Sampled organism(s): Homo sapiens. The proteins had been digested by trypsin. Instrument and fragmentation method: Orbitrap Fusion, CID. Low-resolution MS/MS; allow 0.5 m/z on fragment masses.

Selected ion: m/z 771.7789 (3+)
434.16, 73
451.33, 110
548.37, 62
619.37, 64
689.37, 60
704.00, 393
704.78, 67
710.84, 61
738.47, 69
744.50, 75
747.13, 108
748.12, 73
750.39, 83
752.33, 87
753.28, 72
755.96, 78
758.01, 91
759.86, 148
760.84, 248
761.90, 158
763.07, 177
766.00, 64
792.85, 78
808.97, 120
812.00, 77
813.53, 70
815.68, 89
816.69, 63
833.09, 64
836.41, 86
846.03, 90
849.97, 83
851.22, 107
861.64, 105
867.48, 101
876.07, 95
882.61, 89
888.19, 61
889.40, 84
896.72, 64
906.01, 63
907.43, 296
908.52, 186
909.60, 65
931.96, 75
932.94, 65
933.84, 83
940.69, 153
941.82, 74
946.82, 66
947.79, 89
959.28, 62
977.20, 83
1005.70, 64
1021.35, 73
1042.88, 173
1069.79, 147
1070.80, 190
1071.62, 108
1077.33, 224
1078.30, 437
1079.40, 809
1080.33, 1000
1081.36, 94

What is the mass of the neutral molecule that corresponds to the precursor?
M = (m/z − 1.00728) × 3 = 2312.315 Da.

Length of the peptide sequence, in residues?
The peptide is 15 residues long.

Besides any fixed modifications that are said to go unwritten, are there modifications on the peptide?
The answer is yes: a TMTpro tag on the N-terminus and a TMTpro tag on K8.

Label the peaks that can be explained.
y7 = 907.43; y14++ = 940.69; b1 +(tmtpro)-E = 434.16; b3 +AN = 619.37; b8++ = 704.00; b9++ +P = 752.33; b10++ +L = 808.97; b11++ +F = 882.61; y7 iso1 = 908.52

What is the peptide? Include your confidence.
1. (tmtpro)-EANAGNLK(tmtpro)PLFEFVR 99%

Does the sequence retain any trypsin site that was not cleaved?
There are none.

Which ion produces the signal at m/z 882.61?
Identity of m/z 882.61: b11++ - the first 11 residues (EANAGNLKPLF), charge 2+.

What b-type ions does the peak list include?
b1, b3, b8, b9, b10 and b11.

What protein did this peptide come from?
Elongator complex protein 6 (ELP6, Q0PNE2), residues 109 to 123.